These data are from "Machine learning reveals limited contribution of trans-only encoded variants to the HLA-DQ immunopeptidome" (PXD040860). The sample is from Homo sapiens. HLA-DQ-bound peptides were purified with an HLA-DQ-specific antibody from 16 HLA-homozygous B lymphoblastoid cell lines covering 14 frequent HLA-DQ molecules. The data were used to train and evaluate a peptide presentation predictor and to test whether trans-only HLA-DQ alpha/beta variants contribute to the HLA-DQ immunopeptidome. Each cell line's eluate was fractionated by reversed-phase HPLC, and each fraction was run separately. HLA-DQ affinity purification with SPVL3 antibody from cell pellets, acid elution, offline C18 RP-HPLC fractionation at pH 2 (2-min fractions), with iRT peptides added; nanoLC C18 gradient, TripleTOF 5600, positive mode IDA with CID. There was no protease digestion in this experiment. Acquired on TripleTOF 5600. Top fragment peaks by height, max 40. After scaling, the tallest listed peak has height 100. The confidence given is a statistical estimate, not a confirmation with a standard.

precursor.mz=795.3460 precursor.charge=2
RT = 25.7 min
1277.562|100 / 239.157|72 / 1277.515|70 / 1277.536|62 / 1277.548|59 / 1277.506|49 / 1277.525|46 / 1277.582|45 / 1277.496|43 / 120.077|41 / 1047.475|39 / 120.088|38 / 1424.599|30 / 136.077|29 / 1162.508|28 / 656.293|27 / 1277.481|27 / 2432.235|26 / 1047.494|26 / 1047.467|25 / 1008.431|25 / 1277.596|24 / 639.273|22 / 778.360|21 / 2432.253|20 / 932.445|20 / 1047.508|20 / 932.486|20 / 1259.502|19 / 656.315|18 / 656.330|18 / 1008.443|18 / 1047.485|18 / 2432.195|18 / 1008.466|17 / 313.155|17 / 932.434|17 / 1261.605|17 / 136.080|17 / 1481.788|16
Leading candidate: GPDTERIYDDDFF
Confidence: 99%
Alternative assignments: nothing close
Monoisotopic mass: 1588.6682 Da
Precursor error: +5.8 ppm
Explained intensity: 22%
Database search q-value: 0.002
Precursor neutral mass: 1588.677 Da
Stretches of unproven order: G1-R6, I7-Y8
Marked peaks: b11 (1277.525); b9 (1047.475); b12 (1424.599); Imm-Y (136.077); b10 (1162.508); b6 (656.293); b11++ (639.273); b8 (932.445); b11-H2O (1259.502); y2 (313.155)